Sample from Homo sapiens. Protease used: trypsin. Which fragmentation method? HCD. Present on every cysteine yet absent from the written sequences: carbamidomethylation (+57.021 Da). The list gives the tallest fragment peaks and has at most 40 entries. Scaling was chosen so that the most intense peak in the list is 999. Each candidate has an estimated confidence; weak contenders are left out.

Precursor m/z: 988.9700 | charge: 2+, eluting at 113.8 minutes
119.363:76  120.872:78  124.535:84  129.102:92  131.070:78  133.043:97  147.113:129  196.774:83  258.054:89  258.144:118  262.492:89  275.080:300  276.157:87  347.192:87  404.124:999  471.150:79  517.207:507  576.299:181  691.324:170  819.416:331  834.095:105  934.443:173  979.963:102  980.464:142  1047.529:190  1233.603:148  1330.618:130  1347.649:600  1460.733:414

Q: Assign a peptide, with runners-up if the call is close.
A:
1) CNEIINWLDKN[+0.9840]QTAEK: 95%

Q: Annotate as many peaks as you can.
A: 129.102 [y1-H2O]; 133.043 [a1]; 147.113 [y1]; 258.054 [b2-NH3]; 258.144 [y2-H2O]; 275.080 [b2]; 276.157 [y2]; 347.192 [y3]; 404.124 [b3]; 517.207 [b4]; 576.299 [y5]; 691.324 [y6]; 819.416 [y7]; 934.443 [y8]; 979.963 [precursor-H2O++]; 980.464 [precursor-NH3++]; 1047.529 [y9]; 1233.603 [y10]; 1330.618 [y11-NH3]; 1347.649 [y11]; 1460.733 [y12]

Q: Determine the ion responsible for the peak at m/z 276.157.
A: At m/z 276.157: y2, corresponding to the last 2 residues (EK), charge 1+.